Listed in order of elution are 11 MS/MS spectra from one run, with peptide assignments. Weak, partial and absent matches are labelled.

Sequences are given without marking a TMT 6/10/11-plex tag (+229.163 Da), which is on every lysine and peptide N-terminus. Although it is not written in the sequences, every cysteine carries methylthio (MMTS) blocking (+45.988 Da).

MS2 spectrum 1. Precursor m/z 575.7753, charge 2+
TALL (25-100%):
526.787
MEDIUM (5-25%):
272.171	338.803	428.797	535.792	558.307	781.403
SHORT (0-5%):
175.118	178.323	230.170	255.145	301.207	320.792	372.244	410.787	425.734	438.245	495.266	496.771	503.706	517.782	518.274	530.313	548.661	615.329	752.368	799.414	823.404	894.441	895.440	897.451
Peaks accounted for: 175.118 y1; 272.171 y2; 301.207 b1; 372.244 b2; 558.307 b4; 615.329 b5; 255.145 y2-NH3; 438.245 y4-H3PO4; 495.266 y5-H3PO4; 752.368 y8-H3PO4; 781.403 b7-H3PO4; 530.313 a4; 526.787 precursor-H3PO4^2; 230.170 whole tag
Matches:
#1 AAGEGPS[Phospho]PR | 99%
Precursor mass error: -1.9 ppm; Backbone bonds with an ion: 6 of 8; Order taken from the database: G3-E4, P6-S7

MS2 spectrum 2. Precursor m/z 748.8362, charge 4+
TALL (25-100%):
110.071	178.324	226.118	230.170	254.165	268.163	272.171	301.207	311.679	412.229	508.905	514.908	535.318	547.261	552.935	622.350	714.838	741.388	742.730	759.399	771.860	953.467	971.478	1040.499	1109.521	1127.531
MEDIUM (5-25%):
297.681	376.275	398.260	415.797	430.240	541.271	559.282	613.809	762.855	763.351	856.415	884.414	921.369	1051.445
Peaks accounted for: 272.171 y2; 430.240 y4; 559.282 y5; 1051.445 y9; 301.207 b1; 398.260 b2; 535.318 b3; 268.163 b3^2; 622.350 b4; 311.679 b4^2; 613.809 b10^2; 714.838 b12^2; 771.860 b13^2; 514.908 b13^3; 547.261 b14^3; 884.414 b15^2; 412.229 y4-H2O; 541.271 y5-H2O; 741.388 y7-H3PO4; 856.415 y8-H3PO4; 953.467 y9-H3PO4; 1040.499 y10-H3PO4; 1127.531 y11-H3PO4; 762.855 b13-H2O^2; 763.351 b13-NH3^2; 226.118 internal PQ; 110.071 imm H; 230.170 whole tag
Matches:
#1 APHSPESPGHSDNPQSSPDS[Phospho]LEASPR | 65%
#2 APHSPESPGHSDNPQSSPDSLEAS[Phospho]PR | 30%
The peaks do not settle the modification site.

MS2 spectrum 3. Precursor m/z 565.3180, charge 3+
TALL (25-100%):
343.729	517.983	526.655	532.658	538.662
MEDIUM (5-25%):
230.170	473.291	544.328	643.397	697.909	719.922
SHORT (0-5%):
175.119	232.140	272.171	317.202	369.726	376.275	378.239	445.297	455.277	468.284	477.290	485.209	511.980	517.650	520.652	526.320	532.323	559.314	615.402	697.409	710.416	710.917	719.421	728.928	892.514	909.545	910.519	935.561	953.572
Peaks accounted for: 175.119 y1; 232.140 y2; 343.729 y4^2; 317.202 b1; 473.291 b3; 544.328 b4; 643.397 b5; 378.239 y5-H3PO4^2; 953.572 y7-H3PO4; 477.290 y7-H3PO4^2; 455.277 b3-H2O; 526.320 b4-H2O; 910.519 b8-H3PO4; 445.297 a3; 615.402 a5; 532.658 precursor-H3PO4^3; 559.314 precursor-H2O^3; 230.170 whole tag
Matches:
#1 SGVAVPTS[Phospho]PKGR | 95%
Precursor mass error: -0.5 ppm; Backbone bonds with an ion: 7 of 11; Order taken from the database: G2-V3, P6-S8, P9-K10

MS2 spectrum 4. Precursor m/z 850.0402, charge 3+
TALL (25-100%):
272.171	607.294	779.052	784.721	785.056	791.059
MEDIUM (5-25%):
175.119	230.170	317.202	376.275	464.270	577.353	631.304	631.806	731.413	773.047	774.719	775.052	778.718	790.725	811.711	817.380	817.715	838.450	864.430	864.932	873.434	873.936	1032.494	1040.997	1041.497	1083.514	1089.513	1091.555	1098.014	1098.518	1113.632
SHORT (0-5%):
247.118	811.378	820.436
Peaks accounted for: 175.119 y1; 272.171 y2; 317.202 b1; 464.270 b2; 577.353 b3; 838.450 b6; 607.294 y5-H3PO4; 631.304 y11-H3PO4^2; 820.436 b6-H2O; 1091.555 b9-H3PO4; 873.434 b15-H3PO4^2; 817.380 precursor-H3PO4^3; 230.170 whole tag; 631.806 y11-H3PO4^2 13C; 873.936 b15-H3PO4^2 13C
Matches:
#1 SFISSSPSS[Phospho]PSRAQDHES[Phospho]PR | 70%
#2 SFISSSPS[Phospho]SPSRAQDHES[Phospho]PR | 15%
The peaks do not settle the modification site.

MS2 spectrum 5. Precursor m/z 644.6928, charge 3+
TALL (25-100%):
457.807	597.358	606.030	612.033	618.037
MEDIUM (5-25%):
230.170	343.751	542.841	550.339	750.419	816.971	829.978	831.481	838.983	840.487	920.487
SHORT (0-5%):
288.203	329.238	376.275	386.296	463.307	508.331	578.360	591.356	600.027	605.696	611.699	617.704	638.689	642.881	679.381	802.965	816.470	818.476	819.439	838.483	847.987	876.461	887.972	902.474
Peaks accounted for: 376.275 y1; 463.307 y2; 550.339 y3; 679.381 y4; 750.419 y5; 329.238 b1; 343.751 b2^2; 457.807 b4^2; 508.331 b5^2; 819.439 y6-H3PO4; 920.487 y7-H3PO4; 542.841 b6-H3PO4^2; 578.360 b7-H3PO4^2; 642.881 b8-H3PO4^2; 612.033 precursor-H3PO4^3; 638.689 precursor-H2O^3; 230.170 whole tag
Matches:
#1 VKIDTS[Phospho]AESSK | 95%
Precursor mass error: -1.0 ppm; Backbone bonds with an ion: 9 of 10; Order taken from the database: I3-D4

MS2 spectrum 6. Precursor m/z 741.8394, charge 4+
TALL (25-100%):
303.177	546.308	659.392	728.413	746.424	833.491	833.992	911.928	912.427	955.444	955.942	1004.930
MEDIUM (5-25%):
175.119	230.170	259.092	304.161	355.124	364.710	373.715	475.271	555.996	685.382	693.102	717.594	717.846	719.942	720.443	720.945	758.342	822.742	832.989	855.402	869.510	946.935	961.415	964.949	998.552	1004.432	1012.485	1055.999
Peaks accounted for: 175.119 y1; 303.177 y2; 475.271 b3; 546.308 b4; 659.392 b5; 746.424 b6; 758.342 y7-H3PO4; 1004.432 y16-H3PO4^2; 728.413 b6-H2O; 230.170 whole tag; 1004.930 y16-H3PO4^2 13C
Matches:
#1 SASALSISGGEEKS[Phospho]EHS[Phospho]EAADQR | 55%
#2 SASALSIS[Phospho]GGEEKSEHS[Phospho]EAADQR | 35%
The peaks do not settle the modification site.

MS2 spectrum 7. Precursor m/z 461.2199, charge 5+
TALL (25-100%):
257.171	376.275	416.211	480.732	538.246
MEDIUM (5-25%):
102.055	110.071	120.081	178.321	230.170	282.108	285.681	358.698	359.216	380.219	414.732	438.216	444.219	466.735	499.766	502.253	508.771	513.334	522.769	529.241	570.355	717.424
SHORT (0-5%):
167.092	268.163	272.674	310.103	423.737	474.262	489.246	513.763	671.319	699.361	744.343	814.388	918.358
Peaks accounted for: 376.275 y1; 513.334 y2; 257.171 y2^2; 570.355 y3; 285.681 y3^2; 717.424 y4; 359.216 y4^2; 423.737 y5^2; 474.262 y6^2; 272.674 b3^2; 358.698 b5^2; 416.211 b6^2; 480.732 b7^2; 538.246 b8^2; 414.732 y5-H2O^2; 508.771 y7-H3PO4^2; 699.361 b5-NH3; 814.388 b6-NH3; 529.241 b8-H2O^2; 744.343 b12-H3PO4^2; 102.055 imm E; 110.071 imm H; 120.081 imm F; 230.170 whole tag
Matches:
#1 ASRGDDEDIS[Phospho]TEFGHK | 80%
#2 ASRGDDEDIST[Phospho]EFGHK | 15%
The peaks do not settle the modification site.

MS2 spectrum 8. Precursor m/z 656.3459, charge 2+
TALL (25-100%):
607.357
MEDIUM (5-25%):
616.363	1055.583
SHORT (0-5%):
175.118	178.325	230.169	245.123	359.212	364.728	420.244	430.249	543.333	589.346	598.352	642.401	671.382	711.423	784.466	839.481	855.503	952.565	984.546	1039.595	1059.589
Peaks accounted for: 175.118 y1; 359.212 b1; 430.249 b2; 543.333 b3; 642.401 b4; 245.123 y2-NH3; 671.382 y6-H3PO4; 784.466 y7-H3PO4; 855.503 y8-H3PO4; 711.423 b5-H3PO4; 839.481 b6-H3PO4; 952.565 b7-H3PO4; 1039.595 b8-H3PO4; 607.357 precursor-H3PO4^2; 230.169 whole tag
Matches:
#1 EALVS[Phospho]QLSR | 99%
Precursor mass error: -2.0 ppm; Backbone bonds with an ion: 5 of 8; Order taken from the database: S5-S8

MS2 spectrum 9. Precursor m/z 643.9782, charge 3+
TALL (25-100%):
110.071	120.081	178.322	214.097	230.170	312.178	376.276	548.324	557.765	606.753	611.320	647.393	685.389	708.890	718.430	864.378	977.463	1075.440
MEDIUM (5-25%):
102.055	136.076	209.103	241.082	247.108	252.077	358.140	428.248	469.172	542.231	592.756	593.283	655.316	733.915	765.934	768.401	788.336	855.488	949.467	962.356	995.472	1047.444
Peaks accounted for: 376.276 y1; 548.324 y3; 647.393 y4; 718.430 y5; 855.488 y6; 428.248 y6^2; 962.356 b6; 1075.440 b7; 606.753 b8^2; 864.378 b6-H3PO4; 977.463 b7-H3PO4; 557.765 b8-H3PO4^2; 593.283 b9-H3PO4^2; 1047.444 a7; 611.320 precursor-H3PO4^3; 209.103 internal HA; 110.071 imm H; 230.170 whole tag
Matches:
#1 LDSS[Phospho]TCLHAVGDK | 40%
#2 LDS[Phospho]STCLHAVGDK | 40%
#3 LDSST[Phospho]CLHAVGDK | 15%
The peaks do not settle the modification site.

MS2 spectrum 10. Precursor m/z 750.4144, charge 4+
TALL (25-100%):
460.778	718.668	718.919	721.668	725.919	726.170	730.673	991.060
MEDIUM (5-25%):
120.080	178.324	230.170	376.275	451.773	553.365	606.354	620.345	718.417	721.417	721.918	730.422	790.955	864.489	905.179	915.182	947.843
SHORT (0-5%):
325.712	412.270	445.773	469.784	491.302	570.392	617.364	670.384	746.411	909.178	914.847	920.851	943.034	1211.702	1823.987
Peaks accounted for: 376.275 y1; 491.302 y2; 620.345 y3; 1211.702 y6; 606.354 y6^2; 670.384 y7^2; 790.955 y10^2; 864.489 y11^2; 991.060 y14^2; 570.392 b3; 718.417 y8-NH3^2; 553.365 b3-NH3; 325.712 b4-NH3^2; 460.778 b7-H3PO4^2; 725.919 precursor-H3PO4^4; 120.080 imm F; 230.170 whole tag; 718.919 y8-NH3^2 13C; 726.170 precursor-H3PO4^4 13C
Matches:
#1 ALRPPSS[Phospho]PGVFGALQSFKEDK | 85%
#2 ALRPPS[Phospho]SPGVFGALQSFKEDK | 5%
The peaks do not settle the modification site.
Precursor mass error: -0.4 ppm; Backbone bonds with an ion: 9 of 20; Order taken from the database: A1-R3, P4-S7, P8-V10, G12-L14, S16-K18

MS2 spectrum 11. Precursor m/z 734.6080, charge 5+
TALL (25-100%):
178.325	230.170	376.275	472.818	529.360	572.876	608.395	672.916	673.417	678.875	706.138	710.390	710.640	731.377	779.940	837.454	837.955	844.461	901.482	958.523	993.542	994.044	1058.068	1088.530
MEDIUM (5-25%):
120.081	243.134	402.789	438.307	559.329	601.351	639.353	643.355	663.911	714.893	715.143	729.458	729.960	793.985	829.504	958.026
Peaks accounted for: 376.275 y1; 402.789 y3^2; 438.307 y4^2; 559.329 b3; 731.377 b5; 844.461 b6; 1088.530 b8; 779.940 b10^2; 837.454 b11^2; 901.482 b12^2; 958.026 b13^2; 993.542 b14^2; 472.818 y5-H3PO4^2; 529.360 y6-H3PO4^2; 572.876 y7-H3PO4^2; 608.395 y8-H3PO4^2; 672.916 y9-H3PO4^2; 729.458 y10-H3PO4^2; 243.134 internal LE; 601.351 internal KDQ; 230.170 whole tag; 673.417 y9-H3PO4^2 13C; 729.960 y10-H3PO4^2 13C; 837.955 b11^2 13C; 958.523 b13^2 13C; 994.044 b14^2 13C
Matches:
#1 SLEGDLEDLKDQIAQLEASLS[Phospho]AAKK | 95%
Precursor mass error: -1.6 ppm; Backbone bonds with an ion: 12 of 24; Order taken from the database: S1-E3, G4-D5, E7-D8, L9-K10, Q15-S21, A23-K24

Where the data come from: The sample under study is from Mus musculus. The sample: strain: C57BL/6J; material: quadriceps muscle; extract: TiO2 phosphopeptide enrichment (acetyl-lysine flow-through); sex: female; mixed groups: young, aged, aged + Corylin, pooled reference. Protease: trypsin. The experiment used Orbitrap Fusion Lumos as its mass spectrometer.